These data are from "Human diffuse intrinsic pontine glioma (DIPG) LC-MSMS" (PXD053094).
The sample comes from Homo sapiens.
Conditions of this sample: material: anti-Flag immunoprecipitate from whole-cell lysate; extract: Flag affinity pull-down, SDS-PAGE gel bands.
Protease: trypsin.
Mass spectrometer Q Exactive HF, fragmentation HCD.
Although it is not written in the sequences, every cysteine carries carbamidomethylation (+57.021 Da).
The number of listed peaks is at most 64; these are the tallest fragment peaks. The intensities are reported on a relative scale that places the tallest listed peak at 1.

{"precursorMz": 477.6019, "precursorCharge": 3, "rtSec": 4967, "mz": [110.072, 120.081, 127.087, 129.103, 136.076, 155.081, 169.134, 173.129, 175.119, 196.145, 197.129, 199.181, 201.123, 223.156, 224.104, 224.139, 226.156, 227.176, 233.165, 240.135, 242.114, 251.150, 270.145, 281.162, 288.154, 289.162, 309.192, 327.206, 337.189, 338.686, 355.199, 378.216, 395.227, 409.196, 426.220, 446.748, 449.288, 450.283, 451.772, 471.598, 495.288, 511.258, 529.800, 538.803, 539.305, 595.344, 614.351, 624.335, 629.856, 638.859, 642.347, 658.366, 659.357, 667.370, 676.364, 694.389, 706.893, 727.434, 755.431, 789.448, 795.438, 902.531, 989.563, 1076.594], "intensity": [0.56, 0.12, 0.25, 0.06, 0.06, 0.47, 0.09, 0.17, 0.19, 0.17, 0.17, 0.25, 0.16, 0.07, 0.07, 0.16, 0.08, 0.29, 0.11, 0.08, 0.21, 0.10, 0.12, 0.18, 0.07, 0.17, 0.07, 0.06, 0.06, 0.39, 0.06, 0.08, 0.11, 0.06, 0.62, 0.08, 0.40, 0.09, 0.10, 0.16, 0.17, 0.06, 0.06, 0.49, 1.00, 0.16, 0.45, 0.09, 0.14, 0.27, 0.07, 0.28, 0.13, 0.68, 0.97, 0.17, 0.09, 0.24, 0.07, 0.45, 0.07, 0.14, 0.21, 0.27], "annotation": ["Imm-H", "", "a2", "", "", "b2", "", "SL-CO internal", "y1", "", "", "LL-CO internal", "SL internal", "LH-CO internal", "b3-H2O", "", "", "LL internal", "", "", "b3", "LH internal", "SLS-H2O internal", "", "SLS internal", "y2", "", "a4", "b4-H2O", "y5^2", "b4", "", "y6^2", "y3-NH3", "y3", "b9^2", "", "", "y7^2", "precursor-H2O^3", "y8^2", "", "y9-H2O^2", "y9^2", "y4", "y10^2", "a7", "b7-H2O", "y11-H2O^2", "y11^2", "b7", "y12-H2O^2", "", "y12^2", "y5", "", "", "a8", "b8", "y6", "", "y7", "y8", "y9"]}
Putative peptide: PGSLSSLLHLHNR
How sure: 0.99
PTMs: none | Error: +3.4 ppm | Intensity explained: 82% | Backbone bonds with an ion: 12 of 12 | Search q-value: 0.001 | Organism: Homo sapiens | Cleavage: one end was not made by the enzyme | Order taken from the database: none